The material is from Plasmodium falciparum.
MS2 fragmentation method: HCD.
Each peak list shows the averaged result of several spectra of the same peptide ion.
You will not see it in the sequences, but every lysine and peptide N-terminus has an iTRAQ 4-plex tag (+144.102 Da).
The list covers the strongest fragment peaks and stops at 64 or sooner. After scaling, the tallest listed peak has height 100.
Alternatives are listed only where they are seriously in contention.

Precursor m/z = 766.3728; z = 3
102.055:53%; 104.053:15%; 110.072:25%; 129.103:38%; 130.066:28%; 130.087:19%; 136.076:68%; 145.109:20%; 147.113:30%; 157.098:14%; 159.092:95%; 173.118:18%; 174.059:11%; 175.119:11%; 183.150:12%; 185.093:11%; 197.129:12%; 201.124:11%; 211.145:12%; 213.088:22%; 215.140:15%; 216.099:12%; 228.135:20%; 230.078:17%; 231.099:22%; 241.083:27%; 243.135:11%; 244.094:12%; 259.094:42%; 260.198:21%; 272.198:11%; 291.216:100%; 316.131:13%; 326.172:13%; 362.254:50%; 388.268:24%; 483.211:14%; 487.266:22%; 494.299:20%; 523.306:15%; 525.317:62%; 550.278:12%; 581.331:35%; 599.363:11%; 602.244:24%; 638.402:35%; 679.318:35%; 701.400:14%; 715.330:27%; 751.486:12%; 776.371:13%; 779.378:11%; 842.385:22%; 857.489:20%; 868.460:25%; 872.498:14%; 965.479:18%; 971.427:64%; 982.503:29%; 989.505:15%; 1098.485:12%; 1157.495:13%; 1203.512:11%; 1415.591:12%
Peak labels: 291.216 (y1 +K); 362.254 (y2 +A); 525.317 (y3 +Y); 638.402 (y4 +L); 751.486 (y5 +L); 550.278 (b4); 679.318 (b5 +E); 842.385 (b6 +Y); 971.427 (b7 +E); 1415.591 (b10 +WEE); 173.118 (y2-NH3++); 487.266 (EMLL internal); 102.055 (imm(E)); 104.053 (imm(M)); 136.076 (imm(Y)); 159.092 (imm(W)); 145.109 (cleaved tag)
Potential peptides: {"YGANEYEWEEMLLYAK": "firm"}
Modified residues: only the fixed ones
Elemental formula: C101[13C]6H153N21[15N]2O31S
Calculated monoisotopic mass: 2296.0966 Da
Share of listed intensity explained: 45%
Stretches of unproven order: Y1-N4, W8-E10